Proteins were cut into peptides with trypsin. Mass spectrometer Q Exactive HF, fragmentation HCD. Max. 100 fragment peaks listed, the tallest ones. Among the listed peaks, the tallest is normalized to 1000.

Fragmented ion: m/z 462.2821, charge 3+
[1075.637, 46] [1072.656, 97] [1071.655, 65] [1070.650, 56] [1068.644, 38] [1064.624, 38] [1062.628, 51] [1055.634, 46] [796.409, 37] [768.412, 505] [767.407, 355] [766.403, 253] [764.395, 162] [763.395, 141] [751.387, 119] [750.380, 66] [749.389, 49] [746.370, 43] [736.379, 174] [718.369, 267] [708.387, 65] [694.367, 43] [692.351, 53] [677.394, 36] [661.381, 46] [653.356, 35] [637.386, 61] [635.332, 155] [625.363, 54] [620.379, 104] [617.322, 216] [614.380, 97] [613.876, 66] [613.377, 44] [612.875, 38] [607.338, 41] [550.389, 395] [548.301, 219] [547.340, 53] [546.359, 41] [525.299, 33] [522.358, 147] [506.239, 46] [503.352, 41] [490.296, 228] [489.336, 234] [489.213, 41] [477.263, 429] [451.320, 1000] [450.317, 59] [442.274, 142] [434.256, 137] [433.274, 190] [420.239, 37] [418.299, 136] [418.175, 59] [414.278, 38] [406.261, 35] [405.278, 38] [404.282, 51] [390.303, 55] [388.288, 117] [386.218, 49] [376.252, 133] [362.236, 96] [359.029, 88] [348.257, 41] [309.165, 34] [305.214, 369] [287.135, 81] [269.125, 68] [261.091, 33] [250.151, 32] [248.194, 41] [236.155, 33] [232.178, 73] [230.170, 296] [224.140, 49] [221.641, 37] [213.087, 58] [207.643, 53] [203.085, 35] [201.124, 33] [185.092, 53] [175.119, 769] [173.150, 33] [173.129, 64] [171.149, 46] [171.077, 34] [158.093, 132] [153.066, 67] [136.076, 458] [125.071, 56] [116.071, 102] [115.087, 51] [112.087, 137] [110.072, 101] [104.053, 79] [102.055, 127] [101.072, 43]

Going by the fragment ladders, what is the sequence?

The neutral mass is 1383.824 Da for the 3+ precursor at m/z 462.2821.

b series | from N-terminus | start H+ (1.007):
b1 362.236: +361.229 = G with the terminal +304.21
b2 477.263: +115.027 = D
b3 548.301: +71.038 = A
b4 635.332: +87.031 = S
b5 736.379: +101.047 = T
From the final b ion to the whole peptide (MH+ minus water): 630.44 = residues not identified by this step

Partial sequence: [+304.2071]-GDAST[gap 630.44].

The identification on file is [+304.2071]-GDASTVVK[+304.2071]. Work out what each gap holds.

630.44: VVK[+304.2071], 630.439 by calculation
The whole peptide comes to 1383.822 Da, against 1383.824 measured.

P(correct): 99%
Annotation:
305.214,whole tag
362.236,b1+
451.320,y1+
477.263,b2+
548.301,b3+
550.389,y2+
607.338,a4+
617.322,b4-H2O+
635.332,b4+
708.387,a5+
718.369,b5-H2O+
736.379,b5+